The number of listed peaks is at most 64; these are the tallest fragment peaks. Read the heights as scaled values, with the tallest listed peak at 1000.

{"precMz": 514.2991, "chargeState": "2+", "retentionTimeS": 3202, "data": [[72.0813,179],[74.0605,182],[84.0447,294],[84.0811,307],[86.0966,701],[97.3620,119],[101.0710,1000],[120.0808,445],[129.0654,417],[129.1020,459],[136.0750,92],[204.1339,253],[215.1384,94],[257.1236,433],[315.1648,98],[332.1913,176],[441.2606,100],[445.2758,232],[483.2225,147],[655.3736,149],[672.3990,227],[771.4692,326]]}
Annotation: 204.1339 y_2, 332.1913 y_3, 445.2758 y_4, 672.3990 y_6, 771.4692 y_7, 129.0654 b_2, 257.1236 b_3, 129.1020 y_1-18, 315.1648 y_3-17, 655.3736 y_6-17, 101.0710 a_2, 72.0813 imm V, 84.0447 imm Q-17, 84.0811 imm K-17, 86.0966 imm L/I
Candidates, best first:
1) GAQVQVLQGK - secure
Molecular formula: C44H78N14O14; Precursor mass error: +1.4 ppm; Explained intensity: 82%; Backbone bonds with an ion: 6 of 9; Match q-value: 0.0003

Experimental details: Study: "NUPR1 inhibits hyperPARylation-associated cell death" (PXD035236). The biological material was derived from Homo sapiens. The sample: strain: MiaPaCa-2; material: cell lysate immunoprecipitate; treatment: control (complete DMEM); time: 24 h; extract: anti-GFP immunoprecipitation (GFP-Trap). The sample was digested using trypsin. Precursors were fragmented using HCD; instrument: Q Exactive Plus.